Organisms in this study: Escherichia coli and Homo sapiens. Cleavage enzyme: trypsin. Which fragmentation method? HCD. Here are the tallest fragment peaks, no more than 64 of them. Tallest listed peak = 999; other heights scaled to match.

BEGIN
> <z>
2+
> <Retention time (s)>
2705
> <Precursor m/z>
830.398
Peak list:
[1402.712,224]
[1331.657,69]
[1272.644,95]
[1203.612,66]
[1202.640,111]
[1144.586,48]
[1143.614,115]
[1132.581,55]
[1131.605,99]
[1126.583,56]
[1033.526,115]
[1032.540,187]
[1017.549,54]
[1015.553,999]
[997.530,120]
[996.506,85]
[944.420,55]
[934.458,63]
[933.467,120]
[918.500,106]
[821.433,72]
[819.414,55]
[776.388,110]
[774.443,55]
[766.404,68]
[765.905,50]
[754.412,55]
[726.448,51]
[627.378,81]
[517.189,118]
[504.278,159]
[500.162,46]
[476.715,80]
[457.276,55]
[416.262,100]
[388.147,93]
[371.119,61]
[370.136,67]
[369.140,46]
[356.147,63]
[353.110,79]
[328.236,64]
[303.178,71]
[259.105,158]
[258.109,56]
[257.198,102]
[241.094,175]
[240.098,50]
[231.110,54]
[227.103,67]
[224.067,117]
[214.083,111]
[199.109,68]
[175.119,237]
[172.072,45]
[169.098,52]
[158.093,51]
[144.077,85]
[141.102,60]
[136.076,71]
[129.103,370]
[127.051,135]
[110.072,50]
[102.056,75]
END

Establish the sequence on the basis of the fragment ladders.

The neutral mass is 1658.781 Da for the 2+ precursor at m/z 830.398.

y series read C-terminus first; origin at water plus a proton (19.018):
y1 175.119: +156.101 = R
y2 303.178: +128.059 = Q
y3 416.262: +113.084 = L/I
y? 774.443: +358.181 = a gap, not read here
y? 918.500: +144.057 = a mass that would fit G + S
y? 1015.553: +97.053 = P
y? 1143.614: +128.061 = Q
y? 1272.644: +129.030 = E
Difference between MH+ and the last y ion: 387.14 = a gap, not read here

The b series is read from the N-terminus and starts from a proton (1.007):
b1 172.072: +171.065 = N with the terminal +57.02
b2 259.105: +87.033 = S
b3 388.147: +129.042 = E
b4 517.189: +129.042 = E

Result: (+57.02)-NSEEQP<gap 144.057><gap 358.181>LQR, incomplete where a mass is shown. I and L are not distinguished.

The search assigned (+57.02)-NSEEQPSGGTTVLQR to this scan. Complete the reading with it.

The gap of 144.057 is SG, calculated 144.053.
The gap of 358.181 is GTTV, calculated 358.185.
Peptide mass: 1658.786 Da (calculated).

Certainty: 0.85
Annotated peaks:
imm. E: 102.06
a1: 144.08
y1-NH3: 158.09
b1: 172.07
y1: 175.12
a2: 231.11
internal-EQ-H2O: 240.10
b2-H2O: 241.09
internal-EQ: 258.11
b2: 259.11
y2: 303.18
b3-H2O: 370.14
b3-NH3: 371.12
b3: 388.15
y3: 416.26
b4-NH3: 500.16
b4: 517.19
y7: 774.44
y9: 918.50
y10: 1015.55
y11-NH3: 1126.58
y11: 1143.61
y12: 1272.64